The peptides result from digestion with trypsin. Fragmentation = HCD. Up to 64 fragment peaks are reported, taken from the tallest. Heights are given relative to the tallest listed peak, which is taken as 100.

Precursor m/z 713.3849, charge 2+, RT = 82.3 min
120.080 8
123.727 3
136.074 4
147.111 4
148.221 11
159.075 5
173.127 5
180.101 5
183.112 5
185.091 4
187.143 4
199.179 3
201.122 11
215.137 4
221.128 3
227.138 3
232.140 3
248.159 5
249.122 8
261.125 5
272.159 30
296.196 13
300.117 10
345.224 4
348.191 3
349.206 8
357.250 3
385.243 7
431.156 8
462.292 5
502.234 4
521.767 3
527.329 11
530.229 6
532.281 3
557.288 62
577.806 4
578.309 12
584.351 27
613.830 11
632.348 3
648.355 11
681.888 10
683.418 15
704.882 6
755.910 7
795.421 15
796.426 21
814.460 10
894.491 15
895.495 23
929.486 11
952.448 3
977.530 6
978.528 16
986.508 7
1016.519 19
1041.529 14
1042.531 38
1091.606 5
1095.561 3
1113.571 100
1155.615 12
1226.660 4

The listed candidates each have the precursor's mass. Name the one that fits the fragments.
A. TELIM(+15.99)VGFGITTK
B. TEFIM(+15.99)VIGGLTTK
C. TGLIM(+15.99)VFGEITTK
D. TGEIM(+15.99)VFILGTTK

TGLIM(+15.99)VFGEITTK, candidate C. How many b and y ions does each candidate match? 4 for A, 4 for B, 13 for C and 4 for D.

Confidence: confident
Peak annotations: b3 (272.16), y8 (894.49), y7 (795.42), y9 (1041.53), y6 (648.36), imm(F) (120.08), y3 (349.21), b4 (385.24), precursor-17^2 (704.88), y9-64 (977.53), b2 (159.08), y2 (248.16), y4 (462.29), y1 (147.11), y10^2 (577.81), a4 (357.25), b5 (532.28)